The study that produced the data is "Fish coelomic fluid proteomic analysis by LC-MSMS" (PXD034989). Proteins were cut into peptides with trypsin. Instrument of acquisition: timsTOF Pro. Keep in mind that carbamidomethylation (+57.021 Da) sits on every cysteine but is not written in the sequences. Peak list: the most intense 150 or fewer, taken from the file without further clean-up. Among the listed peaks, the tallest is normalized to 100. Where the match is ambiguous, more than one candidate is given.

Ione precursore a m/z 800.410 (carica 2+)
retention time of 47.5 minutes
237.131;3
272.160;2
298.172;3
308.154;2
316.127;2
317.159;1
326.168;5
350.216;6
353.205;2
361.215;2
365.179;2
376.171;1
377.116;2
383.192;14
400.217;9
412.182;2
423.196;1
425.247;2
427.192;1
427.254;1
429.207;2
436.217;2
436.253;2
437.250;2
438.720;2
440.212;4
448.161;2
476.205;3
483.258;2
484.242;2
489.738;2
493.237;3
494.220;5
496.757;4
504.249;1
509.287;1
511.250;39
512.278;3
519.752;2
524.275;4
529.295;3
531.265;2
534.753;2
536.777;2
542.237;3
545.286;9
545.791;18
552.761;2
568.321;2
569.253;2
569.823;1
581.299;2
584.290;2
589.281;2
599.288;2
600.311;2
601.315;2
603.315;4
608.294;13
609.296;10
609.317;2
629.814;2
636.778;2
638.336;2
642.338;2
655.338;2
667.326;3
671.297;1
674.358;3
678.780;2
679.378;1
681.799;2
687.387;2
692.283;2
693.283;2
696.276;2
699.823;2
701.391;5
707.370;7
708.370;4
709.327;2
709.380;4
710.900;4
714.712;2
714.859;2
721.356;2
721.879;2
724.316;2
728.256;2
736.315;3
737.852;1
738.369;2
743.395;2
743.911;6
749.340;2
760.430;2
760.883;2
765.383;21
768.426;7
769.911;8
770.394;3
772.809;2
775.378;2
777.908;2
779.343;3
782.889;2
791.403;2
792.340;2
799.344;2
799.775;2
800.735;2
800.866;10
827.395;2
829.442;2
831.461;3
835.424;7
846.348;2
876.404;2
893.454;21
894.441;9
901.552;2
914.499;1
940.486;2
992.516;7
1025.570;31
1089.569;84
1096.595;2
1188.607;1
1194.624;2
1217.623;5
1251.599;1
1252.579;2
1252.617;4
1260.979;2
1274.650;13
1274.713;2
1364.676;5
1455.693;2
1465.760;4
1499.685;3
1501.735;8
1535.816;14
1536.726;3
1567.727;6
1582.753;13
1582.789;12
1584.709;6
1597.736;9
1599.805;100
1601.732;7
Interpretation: DPLGQPVQGVSVM(ox)TR
Assignment confidence: 0.90
Formula: C67H114N20O23S | Calculated monoisotopic mass: 1598.8086 Da | Backbone bonds with an ion: 7 of 14 | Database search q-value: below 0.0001 | Measured neutral mass: 1598.805 Da
Interpreted peaks: a3 (298.172); b3-H2O (308.154); b3 (326.168); b4-H2O (365.179); b4 (383.192); y3 (423.196); y8-NH3²⁺ (438.720); a5 (483.258); b5-H2O (493.237); b5-NH3 (494.220); y9²⁺ (496.757); y4-H2O (504.249); b5 (511.250); y10-NH3²⁺ (536.777); y10²⁺ (545.286); y11-H2O²⁺ (600.311); b6 (608.294); b6 M+1 (609.296); y11²⁺ (609.317); a7 (679.378); y7-CH4SO (701.391); b7 (707.370); b7 M+1 (708.370); y7 (765.383); precursor-H2O²⁺ (791.403); b8 (835.424); y8-NH3 (876.404); y8 (893.454); y9 (992.516); y10-CH4SO (1025.570); y10 (1089.569); y11 (1217.623); y12 (1274.650); precursor (1599.805)